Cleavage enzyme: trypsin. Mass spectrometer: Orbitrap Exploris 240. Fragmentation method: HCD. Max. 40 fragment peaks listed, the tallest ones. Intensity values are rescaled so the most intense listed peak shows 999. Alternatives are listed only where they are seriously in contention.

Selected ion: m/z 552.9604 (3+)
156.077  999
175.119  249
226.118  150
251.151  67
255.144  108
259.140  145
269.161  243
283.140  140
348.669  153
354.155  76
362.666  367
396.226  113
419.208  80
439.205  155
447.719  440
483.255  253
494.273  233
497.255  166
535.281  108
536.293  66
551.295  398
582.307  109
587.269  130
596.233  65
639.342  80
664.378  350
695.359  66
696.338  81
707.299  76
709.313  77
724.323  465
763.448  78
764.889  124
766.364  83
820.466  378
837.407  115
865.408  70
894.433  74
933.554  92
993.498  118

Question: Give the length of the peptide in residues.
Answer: Number of residues: 15.

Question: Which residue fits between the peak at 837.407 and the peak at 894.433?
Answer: Between the peaks lies a gap of 57.026, matching glycine (G), for which the residue mass is 57.021.

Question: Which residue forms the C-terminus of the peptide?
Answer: H = histidine.

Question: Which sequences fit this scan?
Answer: KAEEEHLGVLGPQLH [0.99]

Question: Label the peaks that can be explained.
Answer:
- 156.077: y1
- 269.161: y2
- 494.273: y4
- 551.295: y5
- 664.378: y6
- 763.448: y7
- 820.466: y8
- 933.554: y9
- 764.889: y14++
- 587.269: b5
- 724.323: b6
- 362.666: b6++
- 837.407: b7
- 419.208: b7++
- 894.433: b8
- 447.719: b8++
- 993.498: b9
- 497.255: b9++
- 582.307: b11++
- 251.151: y2-H2O
- 707.299: b6-NH3
- 354.155: b6-NH3++
- 439.205: b8-NH3++
- 226.118: int. PQ
- 283.140: int. GPQ
- 396.226: int. LGPQ